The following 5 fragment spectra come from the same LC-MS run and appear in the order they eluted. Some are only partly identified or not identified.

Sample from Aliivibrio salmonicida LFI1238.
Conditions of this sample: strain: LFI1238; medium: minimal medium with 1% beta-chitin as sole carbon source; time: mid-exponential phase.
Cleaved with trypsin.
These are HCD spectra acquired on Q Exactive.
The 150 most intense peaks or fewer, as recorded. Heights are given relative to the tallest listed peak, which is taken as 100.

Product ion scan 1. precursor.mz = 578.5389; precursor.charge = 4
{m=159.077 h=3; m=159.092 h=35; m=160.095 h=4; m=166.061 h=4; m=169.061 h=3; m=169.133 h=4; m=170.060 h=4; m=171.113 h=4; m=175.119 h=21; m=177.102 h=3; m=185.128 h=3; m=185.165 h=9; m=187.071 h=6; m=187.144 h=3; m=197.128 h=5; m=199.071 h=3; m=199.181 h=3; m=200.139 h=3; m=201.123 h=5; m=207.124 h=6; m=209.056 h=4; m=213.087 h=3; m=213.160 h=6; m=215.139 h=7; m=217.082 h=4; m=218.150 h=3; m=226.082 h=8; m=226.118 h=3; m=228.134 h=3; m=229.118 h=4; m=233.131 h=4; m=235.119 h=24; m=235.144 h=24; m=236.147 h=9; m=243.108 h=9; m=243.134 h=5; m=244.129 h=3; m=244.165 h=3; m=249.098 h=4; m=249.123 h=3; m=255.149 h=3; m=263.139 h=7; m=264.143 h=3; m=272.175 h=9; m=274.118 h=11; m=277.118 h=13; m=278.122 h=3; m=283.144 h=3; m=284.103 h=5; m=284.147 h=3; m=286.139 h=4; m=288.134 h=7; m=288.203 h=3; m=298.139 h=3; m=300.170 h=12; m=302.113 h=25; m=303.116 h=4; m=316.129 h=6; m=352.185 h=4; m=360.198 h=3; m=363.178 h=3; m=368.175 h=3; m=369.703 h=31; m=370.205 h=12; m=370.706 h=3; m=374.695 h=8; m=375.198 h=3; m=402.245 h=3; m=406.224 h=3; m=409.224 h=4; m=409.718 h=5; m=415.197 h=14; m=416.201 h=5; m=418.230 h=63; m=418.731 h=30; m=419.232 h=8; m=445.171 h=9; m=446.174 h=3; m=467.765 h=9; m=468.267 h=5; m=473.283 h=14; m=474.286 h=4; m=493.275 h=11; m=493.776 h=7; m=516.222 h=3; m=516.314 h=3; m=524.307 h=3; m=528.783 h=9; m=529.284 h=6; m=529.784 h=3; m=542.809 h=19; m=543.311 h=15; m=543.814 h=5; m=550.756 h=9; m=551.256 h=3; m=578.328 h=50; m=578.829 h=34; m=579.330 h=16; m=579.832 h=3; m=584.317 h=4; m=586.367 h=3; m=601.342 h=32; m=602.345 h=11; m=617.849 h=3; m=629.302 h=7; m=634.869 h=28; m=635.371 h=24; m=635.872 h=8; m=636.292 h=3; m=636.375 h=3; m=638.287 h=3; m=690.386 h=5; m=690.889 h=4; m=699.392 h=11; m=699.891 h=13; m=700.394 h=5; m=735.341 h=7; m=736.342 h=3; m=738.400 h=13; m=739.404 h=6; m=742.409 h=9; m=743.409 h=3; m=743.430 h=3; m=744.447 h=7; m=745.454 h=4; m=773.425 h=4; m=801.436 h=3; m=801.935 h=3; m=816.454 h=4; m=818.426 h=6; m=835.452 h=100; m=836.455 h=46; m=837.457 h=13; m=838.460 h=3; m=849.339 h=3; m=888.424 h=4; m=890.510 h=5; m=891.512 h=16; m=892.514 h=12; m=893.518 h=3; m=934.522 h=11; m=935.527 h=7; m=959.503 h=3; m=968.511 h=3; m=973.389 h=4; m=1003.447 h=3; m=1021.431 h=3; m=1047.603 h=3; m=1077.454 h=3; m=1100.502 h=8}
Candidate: NQM(+15.99)DKSELDWLVPHQANLR via the M+1 peak
ID confidence: 98%
Cleavages seen: 12 of 18; Order not shown by the fragments: N1-Q2, M3-E7, L8-D9
Explained peaks:
159.092  imm. W
160.095  imm. W iso1
169.133  int. VP-CO
175.119  y1
185.165  int. LV-CO
197.128  int. VP
199.071  int. SE-H2O
200.139  int. NL-CO
201.123  int. LD-CO
207.124  int. PH-CO
213.160  int. LV
215.139  int. EL-CO
217.082  int. SE
226.082  b2-NH3
228.134  int. NL
229.118  int. LD
235.119  int. PH
243.108  b2
243.134  int. EL
244.129  int. DK
272.175  int. WL-CO
274.118  int. DW-CO
288.203  y2
300.170  int. WL
302.113  int. DW
303.116  int. DW iso1
363.178  int. PHQ
369.703  y6^2
370.205  y6^2 iso1
370.706  y6^2 iso2
402.245  y3
409.718  y7-NH3^2
415.197  int. LDW
416.201  int. LDW iso1
418.230  y7^2
418.731  y7^2 iso1
419.232  y7^2 iso2
467.765  y8^2
468.267  y8^2 iso1
473.283  y4
474.286  y4 iso1
524.307  y9^2
584.317  y5-NH3
601.342  y5
602.345  y5 iso1
738.400  y6
739.404  y6 iso1
818.426  y7-NH3
835.452  y7
836.455  y7 iso1
837.457  y7 iso2
838.460  y7 iso3
849.339  b7
934.522  y8
935.527  y8 iso1
1047.603  y9
1077.454  b9

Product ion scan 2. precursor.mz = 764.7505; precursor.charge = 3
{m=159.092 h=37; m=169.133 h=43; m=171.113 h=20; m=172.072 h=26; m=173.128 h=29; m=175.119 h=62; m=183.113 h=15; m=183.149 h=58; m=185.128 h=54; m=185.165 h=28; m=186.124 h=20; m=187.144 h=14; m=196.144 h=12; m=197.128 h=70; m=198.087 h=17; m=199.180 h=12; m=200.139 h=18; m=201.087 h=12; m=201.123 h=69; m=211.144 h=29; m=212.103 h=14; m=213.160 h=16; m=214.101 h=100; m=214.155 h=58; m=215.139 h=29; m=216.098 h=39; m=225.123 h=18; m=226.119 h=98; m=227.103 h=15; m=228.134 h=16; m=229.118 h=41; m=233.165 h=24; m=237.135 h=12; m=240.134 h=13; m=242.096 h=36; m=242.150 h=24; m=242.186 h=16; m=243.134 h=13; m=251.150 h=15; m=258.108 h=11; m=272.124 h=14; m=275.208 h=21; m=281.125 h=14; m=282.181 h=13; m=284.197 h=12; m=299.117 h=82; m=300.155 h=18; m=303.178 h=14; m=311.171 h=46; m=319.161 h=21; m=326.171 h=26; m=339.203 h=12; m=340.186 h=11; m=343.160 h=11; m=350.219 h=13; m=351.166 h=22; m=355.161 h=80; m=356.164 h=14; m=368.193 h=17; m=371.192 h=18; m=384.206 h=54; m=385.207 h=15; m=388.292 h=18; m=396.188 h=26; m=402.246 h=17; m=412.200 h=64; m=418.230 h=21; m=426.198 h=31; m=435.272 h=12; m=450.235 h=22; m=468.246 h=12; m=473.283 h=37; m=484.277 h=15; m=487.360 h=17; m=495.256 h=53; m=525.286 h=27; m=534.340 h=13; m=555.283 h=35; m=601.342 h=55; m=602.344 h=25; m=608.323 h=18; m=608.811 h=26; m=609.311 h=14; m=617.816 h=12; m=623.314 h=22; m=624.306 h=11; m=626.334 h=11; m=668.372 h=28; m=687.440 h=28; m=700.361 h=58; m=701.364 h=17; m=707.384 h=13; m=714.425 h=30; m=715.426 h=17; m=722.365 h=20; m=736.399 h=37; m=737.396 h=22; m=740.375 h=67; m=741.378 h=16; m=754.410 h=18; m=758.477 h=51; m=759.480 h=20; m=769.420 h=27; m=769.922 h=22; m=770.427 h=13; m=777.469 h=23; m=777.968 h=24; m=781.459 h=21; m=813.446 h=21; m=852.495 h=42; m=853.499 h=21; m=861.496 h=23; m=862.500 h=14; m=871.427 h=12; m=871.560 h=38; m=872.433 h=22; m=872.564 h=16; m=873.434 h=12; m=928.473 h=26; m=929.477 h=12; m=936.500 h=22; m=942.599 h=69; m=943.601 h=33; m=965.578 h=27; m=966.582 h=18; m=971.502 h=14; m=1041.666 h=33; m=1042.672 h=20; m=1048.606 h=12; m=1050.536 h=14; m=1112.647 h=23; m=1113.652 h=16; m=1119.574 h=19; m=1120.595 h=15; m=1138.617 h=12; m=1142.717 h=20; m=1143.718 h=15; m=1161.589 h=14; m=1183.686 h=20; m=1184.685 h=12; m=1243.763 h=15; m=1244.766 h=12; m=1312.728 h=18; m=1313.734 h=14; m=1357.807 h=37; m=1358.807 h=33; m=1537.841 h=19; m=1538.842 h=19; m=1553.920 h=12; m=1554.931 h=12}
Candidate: QIGNVELPQEAFLAILHVGKD via the M+1 peak
ID confidence: 99%
Cleavages seen: 12 of 20; Order not shown by the fragments: Q1-I2, G3-L7, P8-Q9, G19-D21
Explained peaks:
214.155  a2
225.123  b2-NH3
242.150  b2
319.161  y3
396.188  b4-NH3
418.230  y4
495.256  b5-NH3
555.283  y5
623.314  b6-H2O
668.372  y6
736.399  b7-H2O
737.396  b7-H2O iso1
754.410  b7
769.420  y14^2
769.922  y14^2 iso1
770.427  y14^2 iso2
781.459  y7
852.495  y8
853.499  y8 iso1
965.578  y9
966.582  y9 iso1
1112.647  y10
1113.652  y10 iso1
1161.589  b11-H2O
1183.686  y11
1184.685  y11 iso1
1312.728  y12
1313.734  y12 iso1
1537.841  y14
1538.842  y14 iso1

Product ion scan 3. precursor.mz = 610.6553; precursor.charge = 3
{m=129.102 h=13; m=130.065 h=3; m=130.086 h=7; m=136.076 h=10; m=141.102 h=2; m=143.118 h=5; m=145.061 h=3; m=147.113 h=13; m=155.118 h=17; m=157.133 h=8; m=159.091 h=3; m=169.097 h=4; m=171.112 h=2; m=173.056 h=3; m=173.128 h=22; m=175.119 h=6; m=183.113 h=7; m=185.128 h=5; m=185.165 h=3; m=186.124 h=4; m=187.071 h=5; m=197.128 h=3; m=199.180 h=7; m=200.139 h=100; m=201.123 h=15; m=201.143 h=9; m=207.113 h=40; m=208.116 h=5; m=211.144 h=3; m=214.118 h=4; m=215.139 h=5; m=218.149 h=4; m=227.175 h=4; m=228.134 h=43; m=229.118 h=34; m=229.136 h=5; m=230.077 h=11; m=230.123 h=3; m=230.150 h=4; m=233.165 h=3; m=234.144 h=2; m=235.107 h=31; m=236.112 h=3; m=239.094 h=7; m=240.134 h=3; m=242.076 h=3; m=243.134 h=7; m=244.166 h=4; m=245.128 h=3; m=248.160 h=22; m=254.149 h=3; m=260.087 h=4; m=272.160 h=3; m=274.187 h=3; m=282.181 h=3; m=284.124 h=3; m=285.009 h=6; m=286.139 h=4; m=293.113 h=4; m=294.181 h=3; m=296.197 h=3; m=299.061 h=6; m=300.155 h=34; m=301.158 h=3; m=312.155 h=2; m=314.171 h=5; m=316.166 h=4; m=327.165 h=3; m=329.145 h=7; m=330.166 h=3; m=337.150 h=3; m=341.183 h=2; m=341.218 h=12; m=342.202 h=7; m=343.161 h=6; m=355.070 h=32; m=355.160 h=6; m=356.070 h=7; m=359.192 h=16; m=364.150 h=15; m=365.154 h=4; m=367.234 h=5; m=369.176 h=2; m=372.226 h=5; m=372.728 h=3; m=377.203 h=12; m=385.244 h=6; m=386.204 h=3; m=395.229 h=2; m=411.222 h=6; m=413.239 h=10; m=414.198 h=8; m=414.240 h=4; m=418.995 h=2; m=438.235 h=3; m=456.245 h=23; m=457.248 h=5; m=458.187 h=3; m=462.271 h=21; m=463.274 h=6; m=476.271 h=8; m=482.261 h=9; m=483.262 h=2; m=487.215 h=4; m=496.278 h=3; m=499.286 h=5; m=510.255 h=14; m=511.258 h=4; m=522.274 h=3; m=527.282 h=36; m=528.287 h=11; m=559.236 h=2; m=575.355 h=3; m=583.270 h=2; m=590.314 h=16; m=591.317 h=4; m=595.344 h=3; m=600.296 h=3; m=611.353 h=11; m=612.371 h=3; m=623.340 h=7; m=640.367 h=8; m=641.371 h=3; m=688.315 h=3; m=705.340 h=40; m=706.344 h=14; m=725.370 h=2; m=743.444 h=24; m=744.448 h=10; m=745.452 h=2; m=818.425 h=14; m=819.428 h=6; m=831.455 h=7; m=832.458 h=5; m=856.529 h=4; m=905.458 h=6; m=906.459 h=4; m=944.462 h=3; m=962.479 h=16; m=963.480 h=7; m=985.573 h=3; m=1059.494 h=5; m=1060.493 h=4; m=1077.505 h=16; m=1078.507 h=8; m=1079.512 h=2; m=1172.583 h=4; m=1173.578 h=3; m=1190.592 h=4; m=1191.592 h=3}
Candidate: (+57.02)-GIIDAILDGSIDNVETK
ID confidence: 75%
Explained peaks:
129.102  y1-H2O
130.086  y1-NH3
145.061  int. GS
147.113  y1
157.133  int. AI-CO
173.056  int. DG
173.128  int. SI-CO
183.113  int. SI-H2O
185.128  int. AI
186.124  int. NV-CO
187.071  int. DA
199.180  int. II-CO
200.139  a2
201.123  int. SI
201.143  a2 iso1
214.118  int. NV
227.175  int. II
228.134  b2
229.118  int. ID
229.136  b2 iso1
230.077  int. DN
230.123  int. ID iso1
230.150  y2-H2O
242.076  int. DGS-H2O
248.160  y2
260.087  int. DGS
286.139  int. LDG
300.155  int. IDA
301.158  int. IDA iso1
312.155  int. VET-H2O
329.145  int. DNV
330.166  int. VET
341.218  b3
342.202  int. IID
343.161  int. IDN
359.192  y3-H2O
377.203  y3
413.239  int. IIDA
414.240  int. IIDA iso1
438.235  b4-H2O
456.245  b4
457.248  b4 iso1
458.187  int. DNVE
476.271  y4
499.286  a5
527.282  b5
528.287  b5 iso1
590.314  y5
591.317  y5 iso1
612.371  a6
640.367  b6
641.371  b6 iso1
688.315  y6-NH3
705.340  y6
706.344  y6 iso1
818.425  y7
819.428  y7 iso1
905.458  y8
906.459  y8 iso1
944.462  y9-H2O
962.479  y9
963.480  y9 iso1
1059.494  y10-H2O
1060.493  y10-H2O iso1
1077.505  y10
1078.507  y10 iso1
1079.512  y10 iso2
1172.583  y11-H2O
1173.578  y11-H2O iso1
1190.592  y11
1191.592  y11 iso1

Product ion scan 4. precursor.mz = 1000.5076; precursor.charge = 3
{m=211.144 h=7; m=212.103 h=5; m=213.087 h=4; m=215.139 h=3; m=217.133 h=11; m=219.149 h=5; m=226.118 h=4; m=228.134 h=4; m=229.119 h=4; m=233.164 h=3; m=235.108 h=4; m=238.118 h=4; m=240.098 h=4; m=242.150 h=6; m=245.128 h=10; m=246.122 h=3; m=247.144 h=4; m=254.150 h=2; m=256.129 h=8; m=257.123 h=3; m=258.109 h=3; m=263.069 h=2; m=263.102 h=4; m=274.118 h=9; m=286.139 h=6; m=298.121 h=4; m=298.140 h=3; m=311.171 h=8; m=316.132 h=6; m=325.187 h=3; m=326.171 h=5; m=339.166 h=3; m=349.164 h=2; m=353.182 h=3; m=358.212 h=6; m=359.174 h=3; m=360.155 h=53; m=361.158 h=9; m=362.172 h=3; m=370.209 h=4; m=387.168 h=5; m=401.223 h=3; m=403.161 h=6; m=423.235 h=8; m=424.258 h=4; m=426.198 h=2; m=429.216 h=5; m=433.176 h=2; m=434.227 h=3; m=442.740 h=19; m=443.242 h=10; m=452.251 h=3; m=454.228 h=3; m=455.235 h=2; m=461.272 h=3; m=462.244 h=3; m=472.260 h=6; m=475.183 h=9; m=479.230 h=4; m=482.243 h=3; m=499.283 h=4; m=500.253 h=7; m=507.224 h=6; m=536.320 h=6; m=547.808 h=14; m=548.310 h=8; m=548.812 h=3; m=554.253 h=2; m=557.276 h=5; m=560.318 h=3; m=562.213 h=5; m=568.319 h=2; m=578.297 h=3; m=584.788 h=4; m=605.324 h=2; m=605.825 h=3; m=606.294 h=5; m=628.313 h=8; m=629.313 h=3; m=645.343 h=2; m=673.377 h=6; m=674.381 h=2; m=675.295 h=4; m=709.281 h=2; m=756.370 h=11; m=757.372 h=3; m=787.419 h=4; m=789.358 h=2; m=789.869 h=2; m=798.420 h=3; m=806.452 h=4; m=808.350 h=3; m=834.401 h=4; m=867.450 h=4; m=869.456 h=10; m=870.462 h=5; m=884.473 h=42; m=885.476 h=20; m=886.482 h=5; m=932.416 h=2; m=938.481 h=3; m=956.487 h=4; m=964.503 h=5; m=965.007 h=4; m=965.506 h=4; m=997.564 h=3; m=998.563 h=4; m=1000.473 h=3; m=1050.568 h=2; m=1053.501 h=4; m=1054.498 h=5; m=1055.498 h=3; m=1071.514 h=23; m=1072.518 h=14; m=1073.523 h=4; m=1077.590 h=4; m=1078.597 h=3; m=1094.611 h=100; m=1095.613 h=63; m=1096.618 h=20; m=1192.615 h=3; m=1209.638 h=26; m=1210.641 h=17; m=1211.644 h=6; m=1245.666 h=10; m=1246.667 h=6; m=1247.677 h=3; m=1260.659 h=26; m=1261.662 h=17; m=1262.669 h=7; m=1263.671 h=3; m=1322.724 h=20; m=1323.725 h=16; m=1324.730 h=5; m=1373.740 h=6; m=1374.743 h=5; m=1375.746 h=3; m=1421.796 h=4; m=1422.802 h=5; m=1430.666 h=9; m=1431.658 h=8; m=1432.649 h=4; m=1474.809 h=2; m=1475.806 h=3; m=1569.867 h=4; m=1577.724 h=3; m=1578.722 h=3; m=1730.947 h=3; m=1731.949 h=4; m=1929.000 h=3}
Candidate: APSMLQQLSDPFDFVIDPLPNHLFTR via the M+1 peak
ID confidence: 99%
Cleavages seen: 19 of 25; Order not shown by the fragments: A1-S3, P11-D13, F24-R26
Explained peaks:
211.144  int. PL
212.103  int. PN
213.087  int. DP
217.133  int. PF-CO
219.149  int. FV-CO
228.134  a3
229.119  int. ID
235.108  int. FD-CO
238.118  b3-H2O
242.150  int. LQ
245.128  int. PF
247.144  int. FV
256.129  b3
257.123  int. QQ
263.102  int. FD
298.121  int. PSM-H2O
316.132  int. PSM
325.187  int. LPN
326.171  int. IDP
349.164  int. PNH
359.174  a4
360.155  int. DPF
361.158  int. DPF iso1
362.172  int. DFV
370.209  int. LQQ
387.168  b4
423.235  y3
429.216  int. PSML
434.227  y7-NH3^2
442.740  y7^2
443.242  y7^2 iso1
462.244  int. LPNH
472.260  a5
475.183  int. DPFD
482.243  b5-H2O
499.283  y8^2
500.253  b5
507.224  int. PFDF
536.320  y4
547.808  y9^2
548.310  y9^2 iso1
548.812  y9^2 iso2
557.276  int. PSMLQ
605.324  y10^2
605.825  y10^2 iso1
606.294  int. PFDFV
628.313  b6
629.313  b6 iso1
673.377  y5
674.381  y5 iso1
756.370  b7
757.372  b7 iso1
787.419  y6
867.450  y7-NH3
869.456  b8
870.462  b8 iso1
884.473  y7
885.476  y7 iso1
886.482  y7 iso2
938.481  b9-H2O
956.487  b9
964.503  y16^2
965.007  y16^2 iso1
965.506  y16^2 iso2
997.564  y8
998.563  y8 iso1
1053.501  b10-H2O
1054.498  b10-H2O iso1
1055.498  b10-H2O iso2
1071.514  b10
1072.518  b10 iso1
1073.523  b10 iso2
1077.590  y9-NH3
1078.597  y9-NH3 iso1
1094.611  y9
1095.613  y9 iso1
1096.618  y9 iso2
1192.615  y10-NH3
1209.638  y10
1210.641  y10 iso1
1211.644  y10 iso2
1322.724  y11
1323.725  y11 iso1
1324.730  y11 iso2
1421.796  y12
1422.802  y12 iso1
1430.666  b13
1431.658  b13 iso1
1432.649  b13 iso2
1577.724  b14
1578.722  b14 iso1

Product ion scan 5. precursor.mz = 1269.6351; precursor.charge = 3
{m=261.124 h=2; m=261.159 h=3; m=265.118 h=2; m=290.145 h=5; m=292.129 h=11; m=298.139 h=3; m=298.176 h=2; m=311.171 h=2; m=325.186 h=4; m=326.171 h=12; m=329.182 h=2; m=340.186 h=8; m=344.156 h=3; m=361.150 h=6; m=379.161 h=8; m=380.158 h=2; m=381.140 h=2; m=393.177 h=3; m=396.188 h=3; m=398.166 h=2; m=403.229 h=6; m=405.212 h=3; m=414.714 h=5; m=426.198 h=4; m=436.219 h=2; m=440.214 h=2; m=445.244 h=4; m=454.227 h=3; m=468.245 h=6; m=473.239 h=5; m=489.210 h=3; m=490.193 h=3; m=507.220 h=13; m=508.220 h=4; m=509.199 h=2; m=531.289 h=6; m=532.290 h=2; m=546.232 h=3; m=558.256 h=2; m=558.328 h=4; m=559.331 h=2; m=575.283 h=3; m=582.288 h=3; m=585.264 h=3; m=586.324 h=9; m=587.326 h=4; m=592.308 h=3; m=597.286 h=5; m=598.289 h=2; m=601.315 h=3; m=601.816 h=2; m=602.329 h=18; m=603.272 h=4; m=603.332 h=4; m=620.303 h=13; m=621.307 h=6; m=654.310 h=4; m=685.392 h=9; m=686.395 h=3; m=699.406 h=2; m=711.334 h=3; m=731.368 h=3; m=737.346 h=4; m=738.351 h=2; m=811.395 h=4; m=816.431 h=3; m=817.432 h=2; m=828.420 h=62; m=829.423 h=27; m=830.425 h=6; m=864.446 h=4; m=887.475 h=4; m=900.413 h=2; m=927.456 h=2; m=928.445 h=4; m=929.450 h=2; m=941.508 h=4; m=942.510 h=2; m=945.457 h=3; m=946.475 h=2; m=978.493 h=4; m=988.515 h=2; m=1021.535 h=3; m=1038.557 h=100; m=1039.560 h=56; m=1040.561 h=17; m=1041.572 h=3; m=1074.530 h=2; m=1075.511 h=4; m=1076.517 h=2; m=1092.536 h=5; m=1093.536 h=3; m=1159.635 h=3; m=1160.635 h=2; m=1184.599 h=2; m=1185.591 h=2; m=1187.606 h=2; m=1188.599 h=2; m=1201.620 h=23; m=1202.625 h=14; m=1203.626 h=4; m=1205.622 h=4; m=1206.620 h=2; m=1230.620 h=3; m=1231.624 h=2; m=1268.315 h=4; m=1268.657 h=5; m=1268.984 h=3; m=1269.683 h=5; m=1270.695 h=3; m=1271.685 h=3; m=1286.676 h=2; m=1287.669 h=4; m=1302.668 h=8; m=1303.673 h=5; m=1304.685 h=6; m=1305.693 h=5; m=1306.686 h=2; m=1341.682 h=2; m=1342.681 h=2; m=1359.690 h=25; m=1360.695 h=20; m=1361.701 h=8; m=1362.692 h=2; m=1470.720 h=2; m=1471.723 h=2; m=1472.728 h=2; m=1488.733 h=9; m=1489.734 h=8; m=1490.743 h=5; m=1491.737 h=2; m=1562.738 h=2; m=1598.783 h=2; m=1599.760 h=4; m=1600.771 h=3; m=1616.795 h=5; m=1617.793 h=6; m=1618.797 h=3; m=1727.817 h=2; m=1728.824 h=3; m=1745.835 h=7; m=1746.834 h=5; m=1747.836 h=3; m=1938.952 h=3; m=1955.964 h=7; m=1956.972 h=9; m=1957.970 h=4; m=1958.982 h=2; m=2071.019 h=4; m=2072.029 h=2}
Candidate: NTYQLPDLFLVMATQNPIEQEGTYPLPEAQLDR via the M+2 peak
ID confidence: 95%
Cleavages seen: 22 of 32; Order not shown by the fragments: N1-Y3, P6-F9, A13-N16, P17-I18, D32-R33
Explained peaks:
261.124  int. YP
261.159  int. LF
265.118  int. TY
290.145  y2
292.129  int. YQ
298.139  int. PEA
325.186  int. NPI
326.171  int. LPD
340.186  int. PIE
344.156  int. TQN
361.150  b3-H2O
379.161  b3
393.177  int. TYQ
403.229  y3
405.212  int. YQL
414.714  y7^2
426.198  int. PEAQ
454.227  int. QLPD
468.245  int. PIEQ
473.239  int. PDLF
489.210  b4-H2O
490.193  b4-NH3
507.220  b4
508.220  b4 iso1
531.289  y4
532.290  y4 iso1
586.324  int. PDLFL
587.326  int. PDLFL iso1
592.308  y10-H2O^2
597.286  int. PIEQE
598.289  int. PIEQE iso1
601.315  y10^2
601.816  y10^2 iso1
602.329  y5
603.272  b5-NH3
603.332  y5 iso1
620.303  b5
621.307  b5 iso1
654.310  int. PIEQEG
685.392  int. PDLFLV
686.395  int. PDLFLV iso1
731.368  y6
811.395  y7-NH3
828.420  y7
829.423  y7 iso1
830.425  y7 iso2
927.456  b8-H2O
928.445  b8-NH3
929.450  b8-NH3 iso1
941.508  y8
942.510  y8 iso1
978.493  y17^2
1021.535  y9-NH3
1038.557  y9
1039.560  y9 iso1
1040.561  y9 iso2
1041.572  y9 iso3
1074.530  b9-H2O
1075.511  b9-NH3
1076.517  b9-NH3 iso1
1092.536  b9
1093.536  b9 iso1
1184.599  y10-NH3
1185.591  y21^2
1187.606  b10-H2O
1188.599  b10-NH3
1201.620  y10
1202.625  y10 iso1
1203.626  y10 iso2
1205.622  b10
1206.620  b10 iso1
1286.676  b11-H2O
1287.669  b11-NH3
1302.668  y11
1303.673  y11 iso1
1304.685  b11
1305.693  b11 iso1
1306.686  b11 iso2
1341.682  y12-H2O
1342.681  y12-H2O iso1
1359.690  y12
1360.695  y12 iso1
1361.701  y12 iso2
1470.720  y13-H2O
1471.723  y13-H2O iso1
1472.728  y13-H2O iso2
1488.733  y13
1489.734  y13 iso1
1490.743  y13 iso2
1491.737  y13 iso3
1598.783  y14-H2O
1599.760  y14-NH3
1600.771  y14-NH3 iso1
1616.795  y14
1617.793  y14 iso1
1618.797  y14 iso2
1727.817  y15-H2O
1728.824  y15-H2O iso1
1745.835  y15
1746.834  y15 iso1
1747.836  y15 iso2
1938.952  y17-NH3
1955.964  y17
1956.972  y17 iso1
1957.970  y17 iso2
1958.982  y17 iso3